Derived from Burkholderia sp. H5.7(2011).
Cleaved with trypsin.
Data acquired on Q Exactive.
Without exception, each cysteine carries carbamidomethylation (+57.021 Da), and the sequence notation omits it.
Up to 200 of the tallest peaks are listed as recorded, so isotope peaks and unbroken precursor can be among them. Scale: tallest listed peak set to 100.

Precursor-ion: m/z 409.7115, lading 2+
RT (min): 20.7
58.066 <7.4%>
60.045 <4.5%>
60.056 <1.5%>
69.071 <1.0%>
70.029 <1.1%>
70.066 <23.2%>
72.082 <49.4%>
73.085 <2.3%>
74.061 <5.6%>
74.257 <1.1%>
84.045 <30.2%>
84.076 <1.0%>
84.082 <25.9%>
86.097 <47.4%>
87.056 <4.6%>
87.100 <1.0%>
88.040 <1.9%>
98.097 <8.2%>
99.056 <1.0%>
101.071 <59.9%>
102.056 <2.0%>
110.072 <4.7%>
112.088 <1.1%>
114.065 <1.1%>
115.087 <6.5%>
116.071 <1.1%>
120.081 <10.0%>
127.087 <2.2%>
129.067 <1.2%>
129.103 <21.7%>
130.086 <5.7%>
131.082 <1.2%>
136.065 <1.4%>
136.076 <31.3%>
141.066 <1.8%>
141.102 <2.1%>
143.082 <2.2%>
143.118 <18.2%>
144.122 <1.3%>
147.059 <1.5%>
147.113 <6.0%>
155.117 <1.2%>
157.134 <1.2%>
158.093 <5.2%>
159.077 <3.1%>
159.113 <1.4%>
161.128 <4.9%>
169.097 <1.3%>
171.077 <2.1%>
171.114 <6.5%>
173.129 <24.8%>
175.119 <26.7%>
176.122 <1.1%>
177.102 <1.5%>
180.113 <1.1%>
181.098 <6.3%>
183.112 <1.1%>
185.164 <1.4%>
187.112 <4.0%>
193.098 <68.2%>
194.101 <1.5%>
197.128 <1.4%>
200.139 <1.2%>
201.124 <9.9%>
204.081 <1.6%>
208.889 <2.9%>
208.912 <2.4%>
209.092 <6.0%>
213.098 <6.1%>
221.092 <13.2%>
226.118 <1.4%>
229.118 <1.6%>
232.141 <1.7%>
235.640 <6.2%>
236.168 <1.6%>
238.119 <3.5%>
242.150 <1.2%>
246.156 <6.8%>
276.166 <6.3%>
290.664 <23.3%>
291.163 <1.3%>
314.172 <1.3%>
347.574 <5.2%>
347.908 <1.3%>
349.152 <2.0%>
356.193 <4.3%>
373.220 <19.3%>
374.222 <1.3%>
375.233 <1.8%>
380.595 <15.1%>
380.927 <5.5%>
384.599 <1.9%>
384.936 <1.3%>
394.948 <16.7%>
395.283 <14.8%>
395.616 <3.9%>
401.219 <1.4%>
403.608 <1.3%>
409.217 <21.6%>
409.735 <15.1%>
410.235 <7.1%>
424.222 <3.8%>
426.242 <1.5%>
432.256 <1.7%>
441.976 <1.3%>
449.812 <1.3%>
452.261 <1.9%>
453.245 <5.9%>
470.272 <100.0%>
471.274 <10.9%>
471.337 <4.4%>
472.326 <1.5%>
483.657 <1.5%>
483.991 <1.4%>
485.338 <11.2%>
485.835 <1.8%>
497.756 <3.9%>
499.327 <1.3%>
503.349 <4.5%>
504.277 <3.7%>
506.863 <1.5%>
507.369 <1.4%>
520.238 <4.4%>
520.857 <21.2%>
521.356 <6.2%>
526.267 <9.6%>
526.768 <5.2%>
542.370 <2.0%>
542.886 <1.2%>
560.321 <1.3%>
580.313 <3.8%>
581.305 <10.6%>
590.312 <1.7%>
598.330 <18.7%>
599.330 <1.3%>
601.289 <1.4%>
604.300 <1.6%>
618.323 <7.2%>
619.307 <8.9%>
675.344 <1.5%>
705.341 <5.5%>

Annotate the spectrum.
y1 = 175.119, y2 = 276.166, y3 = 373.220, y4 = 470.272, y4^2 = 235.640, y5 = 598.330, b2 = 221.092, b3 = 349.152, y1-17 = 158.093, y3-17 = 356.193, y4-18 = 452.261, y4-17 = 453.245, y5-17 = 581.305, y5-18^2 = 290.664, a2 = 193.098, QPPT internal = 424.222, imm P = 70.066, imm T = 74.061, imm Q-17 = 84.045, imm Q = 101.071, imm R-17 = 112.088, imm Y = 136.076, y1 iso1 = 176.122, a2 iso1 = 194.101, y5-18^2 iso1 = 291.163, y3 iso1 = 374.222, y4 iso1 = 471.274, y5 iso1 = 599.330

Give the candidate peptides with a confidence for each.
GYQPPTR
Confidence in the match: firm, 99%

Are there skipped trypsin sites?
No missed sites.

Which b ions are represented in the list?
b2 and b3.